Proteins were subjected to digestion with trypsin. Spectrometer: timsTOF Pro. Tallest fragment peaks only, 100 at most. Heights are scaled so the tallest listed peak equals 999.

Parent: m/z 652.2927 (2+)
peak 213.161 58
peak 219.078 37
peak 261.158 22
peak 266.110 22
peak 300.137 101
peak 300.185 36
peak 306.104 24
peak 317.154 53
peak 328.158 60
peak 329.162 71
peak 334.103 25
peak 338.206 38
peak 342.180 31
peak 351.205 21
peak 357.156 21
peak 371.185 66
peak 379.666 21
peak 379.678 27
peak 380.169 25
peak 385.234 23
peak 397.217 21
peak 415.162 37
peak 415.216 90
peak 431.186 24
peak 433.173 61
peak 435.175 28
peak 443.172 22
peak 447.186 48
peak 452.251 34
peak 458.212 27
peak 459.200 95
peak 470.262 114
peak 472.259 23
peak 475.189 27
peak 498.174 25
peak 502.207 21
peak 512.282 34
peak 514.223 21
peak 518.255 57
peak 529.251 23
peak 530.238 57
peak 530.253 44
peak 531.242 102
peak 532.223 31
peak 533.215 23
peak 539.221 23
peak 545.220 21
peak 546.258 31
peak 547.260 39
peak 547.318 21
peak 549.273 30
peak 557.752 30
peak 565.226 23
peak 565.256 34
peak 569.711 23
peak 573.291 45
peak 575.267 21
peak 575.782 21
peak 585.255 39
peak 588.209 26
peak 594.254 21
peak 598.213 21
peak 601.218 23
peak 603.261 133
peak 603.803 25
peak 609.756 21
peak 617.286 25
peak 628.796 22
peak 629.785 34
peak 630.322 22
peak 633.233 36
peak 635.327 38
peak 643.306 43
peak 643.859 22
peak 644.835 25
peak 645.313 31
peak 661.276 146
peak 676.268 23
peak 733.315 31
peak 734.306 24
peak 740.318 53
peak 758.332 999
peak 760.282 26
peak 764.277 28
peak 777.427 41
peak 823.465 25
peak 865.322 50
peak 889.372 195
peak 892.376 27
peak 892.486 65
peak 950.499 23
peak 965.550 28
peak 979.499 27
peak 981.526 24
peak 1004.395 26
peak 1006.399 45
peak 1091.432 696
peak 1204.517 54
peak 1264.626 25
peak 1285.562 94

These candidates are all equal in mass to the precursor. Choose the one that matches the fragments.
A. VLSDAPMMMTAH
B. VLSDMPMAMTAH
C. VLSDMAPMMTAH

It is B, VLSDMPMAMTAH.

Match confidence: confident
Annotation:
m/z 213.161: b2
m/z 300.137: int. PMA
m/z 328.158: y3
m/z 334.103: int. SDM
m/z 379.666: y7++
m/z 415.216: b4
m/z 435.175: int. MAMT
m/z 447.186: int. LSDM
m/z 459.200: y4
m/z 530.238: y5
m/z 532.223: int. PMAMT
m/z 546.258: b5
m/z 603.261: int. PMAMTA
m/z 643.306: b6
m/z 661.276: y6
m/z 740.318: y7-H2O
m/z 758.332: y7
m/z 889.372: y8
m/z 1004.395: y9
m/z 1091.432: y10
m/z 1204.517: y11